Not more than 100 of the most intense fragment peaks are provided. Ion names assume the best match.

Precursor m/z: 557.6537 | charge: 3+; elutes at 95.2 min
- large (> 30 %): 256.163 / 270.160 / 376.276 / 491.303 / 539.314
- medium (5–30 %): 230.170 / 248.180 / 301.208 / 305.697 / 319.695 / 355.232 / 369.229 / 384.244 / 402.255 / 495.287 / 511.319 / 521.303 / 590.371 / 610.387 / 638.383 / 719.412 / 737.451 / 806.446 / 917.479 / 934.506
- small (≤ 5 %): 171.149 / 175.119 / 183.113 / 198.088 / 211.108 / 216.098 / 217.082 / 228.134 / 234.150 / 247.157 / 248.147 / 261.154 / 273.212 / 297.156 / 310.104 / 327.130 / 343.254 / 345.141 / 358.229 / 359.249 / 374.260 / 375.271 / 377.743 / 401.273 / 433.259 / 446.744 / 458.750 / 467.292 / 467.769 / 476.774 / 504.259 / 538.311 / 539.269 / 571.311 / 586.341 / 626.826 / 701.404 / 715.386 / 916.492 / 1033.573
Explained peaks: 376.28 [y1 +K[TMT6plex]] | 491.30 [y2 +D] | 590.37 [y3 +V] | 719.41 [y4 +E] | 806.45 [y5 +S] | 934.51 [y6 +Q] | 1033.57 [y7 +V] | 301.21 [b1 +[TMT6plex]-A] | 402.26 [b2 +T] | 539.31 [b3 +H] | 270.16 [b3^2+] | 638.38 [b4 +V] | 319.70 [b4^2+] | 737.45 [b5 +V] | 369.23 [b5^2+] | 433.26 [b6^2+ +Q] | 476.77 [b7^2+ +S] | 359.25 [y1-NH3] | 701.40 [y4-H2O] | 916.49 [y6-H2O] | 917.48 [y6-NH3] | 458.75 [y6-H2O^2+] | 384.24 [b2-H2O] | 521.30 [b3-H2O] | 261.15 [b3-H2O^2+] | 467.77 [b7-H2O^2+] | 273.21 [a1] | 374.26 [a2] | 511.32 [a3] | 610.39 [a4] | 198.09 [internal QS-H2O] | 216.10 [internal QS] | 217.08 [internal SE] | 228.13 [internal VQ] | 327.13 [internal QSE-H2O] | 345.14 [internal QSE] | 230.17 [whole tag]
Likeliest peptide: [TMT6plex]-ATHVVQSEVDK[TMT6plex]
P(correct): 99%
Mods: a TMT 6/10/11-plex tag on the N-terminus and a TMT 6/10/11-plex tag on K11
Formula: C67[13C]8H125N17[15N]2O23
Cleavages seen: 10 of 10
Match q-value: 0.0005
From protein: ELMO domain-containing protein 2 (ELMOD2, Q8IZ81)
Organism: Homo sapiens
Observed mass: 1669.939 Da
Order taken from the database: none

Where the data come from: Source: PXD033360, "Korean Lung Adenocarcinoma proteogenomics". The sample originates from Homo sapiens. Digestion was done with trypsin. The spectra come from Q Exactive, and fragmentation was by HCD.